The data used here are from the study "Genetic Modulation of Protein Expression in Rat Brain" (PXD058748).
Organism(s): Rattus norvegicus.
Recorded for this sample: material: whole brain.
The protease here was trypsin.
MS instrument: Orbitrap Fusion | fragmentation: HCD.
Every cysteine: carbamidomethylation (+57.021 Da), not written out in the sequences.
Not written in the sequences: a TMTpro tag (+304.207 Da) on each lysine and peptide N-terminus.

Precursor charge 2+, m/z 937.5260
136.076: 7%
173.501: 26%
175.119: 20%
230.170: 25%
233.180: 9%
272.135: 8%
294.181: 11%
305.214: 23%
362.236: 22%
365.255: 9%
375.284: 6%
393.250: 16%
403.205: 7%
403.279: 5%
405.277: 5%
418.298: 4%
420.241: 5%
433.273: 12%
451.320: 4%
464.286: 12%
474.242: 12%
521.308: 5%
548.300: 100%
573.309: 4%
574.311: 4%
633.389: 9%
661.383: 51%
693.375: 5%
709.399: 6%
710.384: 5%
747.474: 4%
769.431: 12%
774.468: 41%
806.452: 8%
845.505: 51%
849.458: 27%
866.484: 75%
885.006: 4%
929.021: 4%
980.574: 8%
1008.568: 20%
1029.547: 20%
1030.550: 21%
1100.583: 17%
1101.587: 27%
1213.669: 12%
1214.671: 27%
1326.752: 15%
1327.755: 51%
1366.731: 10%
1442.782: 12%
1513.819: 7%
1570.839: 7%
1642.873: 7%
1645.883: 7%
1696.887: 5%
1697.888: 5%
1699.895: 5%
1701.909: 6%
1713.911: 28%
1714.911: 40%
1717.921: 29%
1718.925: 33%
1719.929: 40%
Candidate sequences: {"GADILAYPPVVAGGNR": "99%"}
Elemental formula: C78[13C]7H137N21[15N]2O24 | Calculated mass: 1873.0382 Da | Precursor mass error: -0.4 ppm | Bonds covered: 12 of 15 | From protein: Xaa-Pro aminopeptidase 3 (Xpnpep3, B5DEQ3) | Species: Rattus norvegicus | Precursor neutral mass: 1873.037 Da
Fragment ions: 136.076: imm Y | 175.119: y1 | 272.135: y2-NH3 | 294.181: internal-PPV | 305.214: whole tag | 362.236: b1 | 393.250: internal-PPVV | 403.205: y4 | 405.277: a2 | 433.273: b2 | 464.286: internal-PPVVA | 474.242: y5 | 521.308: internal-PPVVAG | 548.300: b3 | 573.309: y6 | 633.389: a4 | 661.383: b4 | 769.431: y8 | 774.468: b5 | 845.505: b6 | 849.458: y9-NH3 | 866.484: y9 | 929.021: p-NH3++ | 980.574: a7 | 1008.568: b7 | 1029.547: y10 | 1030.550: y10 isotope | 1100.583: y11 | 1213.669: y12 | 1326.752: y13